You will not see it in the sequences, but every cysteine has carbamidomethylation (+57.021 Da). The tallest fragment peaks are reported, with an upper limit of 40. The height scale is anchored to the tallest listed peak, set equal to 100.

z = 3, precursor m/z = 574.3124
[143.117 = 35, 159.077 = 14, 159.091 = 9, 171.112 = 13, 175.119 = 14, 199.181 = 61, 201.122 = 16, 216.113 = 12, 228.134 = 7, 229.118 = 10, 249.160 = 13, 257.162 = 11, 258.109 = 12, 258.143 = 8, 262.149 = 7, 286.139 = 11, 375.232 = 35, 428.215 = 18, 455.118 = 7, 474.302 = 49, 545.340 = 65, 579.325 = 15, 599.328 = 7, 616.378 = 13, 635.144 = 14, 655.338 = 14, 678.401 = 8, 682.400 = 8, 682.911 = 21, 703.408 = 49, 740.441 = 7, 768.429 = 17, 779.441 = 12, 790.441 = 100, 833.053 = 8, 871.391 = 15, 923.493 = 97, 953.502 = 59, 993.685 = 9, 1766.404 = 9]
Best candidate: VADAAINIYSSAAVLSR
How sure: 0.99
Other candidates: none
Mods: none; Bonds covered: 13 of 16; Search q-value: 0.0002; From protein: Very long-chain specific acyl-CoA dehydrogenase, mitochondrial (acdh-12, Q19057); Position in protein: 526-542
Annotation: 143.12 -> a2 | 159.08 -> int. SA | 171.11 -> b2 | 175.12 -> y1 | 201.12 -> int. LS | 228.13 -> int. IN | 258.11 -> int. ADA | 258.14 -> a3 | 262.15 -> y2 | 286.14 -> b3 | 375.23 -> y3 | 428.22 -> b5 | 474.30 -> y4 | 545.34 -> y5 | 616.38 -> y6 | 655.34 -> b7 | 703.41 -> y7 | 768.43 -> b8 | 790.44 -> y8 | 953.50 -> y9

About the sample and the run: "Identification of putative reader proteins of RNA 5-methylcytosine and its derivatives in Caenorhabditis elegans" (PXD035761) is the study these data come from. In terms of species, the sample is from Caenorhabditis elegans. Sample details: material: whole worm lysate, RNA bait pulldown; time: gravid adult; medium: NGM plates with E. coli HB101. Enzyme used for proteolysis: trypsin. MS/MS acquired on Q Exactive. The peak lists were processed by MaxQuant, which moves fragments of known charge to their 1+ m/z.